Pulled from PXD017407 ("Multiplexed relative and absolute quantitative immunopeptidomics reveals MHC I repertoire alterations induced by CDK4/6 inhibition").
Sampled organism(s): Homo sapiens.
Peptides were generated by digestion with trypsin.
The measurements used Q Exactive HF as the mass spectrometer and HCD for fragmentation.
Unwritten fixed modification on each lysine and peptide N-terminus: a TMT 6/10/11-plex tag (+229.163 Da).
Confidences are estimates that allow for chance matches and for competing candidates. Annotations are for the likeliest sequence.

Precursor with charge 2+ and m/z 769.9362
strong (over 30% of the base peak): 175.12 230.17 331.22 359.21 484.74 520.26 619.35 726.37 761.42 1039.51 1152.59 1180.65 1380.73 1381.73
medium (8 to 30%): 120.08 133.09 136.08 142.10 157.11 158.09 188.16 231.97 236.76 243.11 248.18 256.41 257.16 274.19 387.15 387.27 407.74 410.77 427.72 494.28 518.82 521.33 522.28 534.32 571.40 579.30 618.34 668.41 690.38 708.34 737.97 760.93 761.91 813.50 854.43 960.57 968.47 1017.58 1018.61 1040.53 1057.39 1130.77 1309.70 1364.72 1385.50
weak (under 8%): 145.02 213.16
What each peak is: 230.17 is tag ion, 359.21 is b1, 175.12 is y1, 1039.51 is b7, 1180.65 is y10, 331.22 is a1, 726.37 is b4, 761.42 is p-NH3²⁺, 1152.59 is b8, 522.28 is b2, 854.43 is b5, 579.30 is b3, 1017.58 is y9, 257.16 is y2-NH3, 968.47 is b6, 120.08 is F immonium, 158.09 is y1-NH3, 760.93 is p-H2O²⁺, 668.41 is y6-NH3, 571.40 is y5, 243.11 is int(QN), 813.50 is y7, 274.19 is y2, 387.27 is y3, 136.08 is Y immonium, 157.11 is y1-H2O, 960.57 is y8, 494.28 is a2, 213.16 is int(IV)
Ranking:
  EYGFQNALIVR, secure
Mods: only the fixed ones; Molecular formula: C68[13C]4H112N17[15N]O19; Calculated mass: 1537.8456 Da; Explained intensity: 61%; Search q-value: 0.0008; Protein: Albumin (ALB, P02769); Protein positions: 423-433; Taxon: Bos taurus; Observed mass: 1537.858 Da; Stretches of unproven order: none